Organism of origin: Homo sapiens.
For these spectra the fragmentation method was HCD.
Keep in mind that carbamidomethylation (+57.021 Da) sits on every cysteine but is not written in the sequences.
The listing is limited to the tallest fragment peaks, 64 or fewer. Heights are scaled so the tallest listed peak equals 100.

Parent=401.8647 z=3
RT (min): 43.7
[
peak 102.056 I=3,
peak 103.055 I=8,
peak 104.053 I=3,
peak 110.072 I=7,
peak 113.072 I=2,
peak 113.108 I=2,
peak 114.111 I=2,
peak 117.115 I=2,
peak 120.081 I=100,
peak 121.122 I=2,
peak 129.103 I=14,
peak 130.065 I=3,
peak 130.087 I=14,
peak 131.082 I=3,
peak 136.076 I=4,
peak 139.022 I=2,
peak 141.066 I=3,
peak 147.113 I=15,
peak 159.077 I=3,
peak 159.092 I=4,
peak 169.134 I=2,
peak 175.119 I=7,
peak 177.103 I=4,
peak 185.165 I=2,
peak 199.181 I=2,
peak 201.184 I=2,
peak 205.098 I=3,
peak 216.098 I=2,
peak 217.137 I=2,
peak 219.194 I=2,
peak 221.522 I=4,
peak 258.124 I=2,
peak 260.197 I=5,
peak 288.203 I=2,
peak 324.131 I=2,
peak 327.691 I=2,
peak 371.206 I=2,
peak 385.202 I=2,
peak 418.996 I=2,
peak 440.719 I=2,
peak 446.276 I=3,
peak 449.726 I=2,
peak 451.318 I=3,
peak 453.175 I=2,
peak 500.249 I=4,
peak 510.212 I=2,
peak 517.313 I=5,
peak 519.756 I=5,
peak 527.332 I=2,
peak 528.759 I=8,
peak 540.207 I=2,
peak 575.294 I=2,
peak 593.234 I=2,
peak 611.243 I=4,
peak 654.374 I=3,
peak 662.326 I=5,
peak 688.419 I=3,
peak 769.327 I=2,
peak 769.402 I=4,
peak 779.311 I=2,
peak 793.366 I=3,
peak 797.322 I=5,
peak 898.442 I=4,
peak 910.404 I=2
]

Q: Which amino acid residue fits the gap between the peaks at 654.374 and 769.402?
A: A residue mass of 115.027, that of aspartate (D), matches the observed gap of 115.028.

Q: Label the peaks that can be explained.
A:
147.113 → y1
260.197 → y2
446.276 → y3
517.313 → y4
654.374 → y5
327.691 → y5²⁺
769.402 → y6
385.202 → y6²⁺
898.442 → y7
449.726 → y7²⁺
500.249 → y8²⁺
528.759 → y9²⁺
205.098 → b2
129.103 → y1-H2O
130.087 → y1-NH3
440.719 → y7-H2O²⁺
519.756 → y9-H2O²⁺
177.103 → a2
131.082 → internal GT-CO
141.066 → internal GT-H2O
159.077 → internal GT
258.124 → internal AW
324.131 → internal DHA
371.206 → internal AWI
453.175 → internal EDHA
510.212 → internal DHAW
102.056 → E immonium
110.072 → H immonium
120.081 → F immonium
159.092 → W immonium

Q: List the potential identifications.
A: FGTEDHAWIK, 0.99

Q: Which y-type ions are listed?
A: y1, y2, y3, y4, y5, y6, y7, y8 and y9.

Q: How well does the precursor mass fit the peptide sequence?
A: The calculated m/z is 401.8646, so the error is +0.2 ppm.

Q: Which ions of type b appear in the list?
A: b2.

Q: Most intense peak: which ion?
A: The peak at m/z 120.081 is F immonium: the immonium ion of phenylalanine.